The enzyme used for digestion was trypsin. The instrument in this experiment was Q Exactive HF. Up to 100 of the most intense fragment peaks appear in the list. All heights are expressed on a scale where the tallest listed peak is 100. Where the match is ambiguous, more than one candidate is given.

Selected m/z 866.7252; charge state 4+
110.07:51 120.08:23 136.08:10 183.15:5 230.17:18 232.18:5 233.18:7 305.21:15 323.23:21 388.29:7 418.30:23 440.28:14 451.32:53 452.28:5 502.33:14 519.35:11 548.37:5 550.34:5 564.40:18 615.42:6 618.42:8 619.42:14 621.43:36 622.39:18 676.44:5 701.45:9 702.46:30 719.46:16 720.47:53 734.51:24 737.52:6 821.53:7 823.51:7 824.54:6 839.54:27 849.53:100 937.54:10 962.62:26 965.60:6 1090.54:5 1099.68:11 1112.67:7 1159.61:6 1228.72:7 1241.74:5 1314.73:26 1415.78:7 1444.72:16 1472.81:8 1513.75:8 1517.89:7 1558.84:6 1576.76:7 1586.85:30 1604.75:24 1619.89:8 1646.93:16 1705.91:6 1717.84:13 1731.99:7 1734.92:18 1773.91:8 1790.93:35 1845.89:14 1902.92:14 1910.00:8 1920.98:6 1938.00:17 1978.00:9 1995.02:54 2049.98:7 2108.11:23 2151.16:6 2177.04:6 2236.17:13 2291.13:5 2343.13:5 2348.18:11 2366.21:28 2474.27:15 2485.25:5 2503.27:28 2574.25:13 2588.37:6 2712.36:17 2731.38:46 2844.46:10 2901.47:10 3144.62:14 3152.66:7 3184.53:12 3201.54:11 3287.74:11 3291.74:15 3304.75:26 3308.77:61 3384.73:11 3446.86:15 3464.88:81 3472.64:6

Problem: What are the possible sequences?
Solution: {"[+304.2071]-K[+304.2071]NNFSDTGNFGFGIQEHIDLGIK[+304.2071]": "very strong"}

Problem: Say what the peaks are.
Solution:
y1 +K[+304.2071] 451.32
y2 +I 564.40
y3 +G 621.43
y4 +L 734.51
y5 +D 849.53
y6 +I 962.62
y7 +H 1099.68
y7++ 550.34
y8 +E 1228.72
b1 +[+304.2071]-K[+304.2071] 737.52
b3 +NN 965.60
b4 +F 1112.67
b6 +SD 1314.73
b7 +T 1415.78
b8 +G 1472.81
b9 +N 1586.85
b11 +FG 1790.93
b12 +F 1938.00
b13 +G 1995.02
b14 +I 2108.11
b15 +Q 2236.17
b11-NH3 1773.91
b12-NH3 1920.98
b13-NH3 1978.00
b16-NH3 2348.18
b17-NH3 2485.25
b19-H2O 2712.36
a9 1558.84
a12 1910.00
Imm-H 110.07
Imm-F 120.08
whole tag 305.21

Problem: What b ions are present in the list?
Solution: b1, b3, b4, b6, b7, b8, b9, b11, b12, b13, b14 and b15.

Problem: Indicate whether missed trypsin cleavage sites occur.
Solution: It contains 1, located after K1.

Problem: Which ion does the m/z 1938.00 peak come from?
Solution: m/z 1938.00 corresponds to b12, i.e. the first 12 residues (KNNFSDTGNFGF), charge 1+.

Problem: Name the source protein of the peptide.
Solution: Large ribosomal subunit protein uL5 (Rpl11, P62914), residues 96 to 118.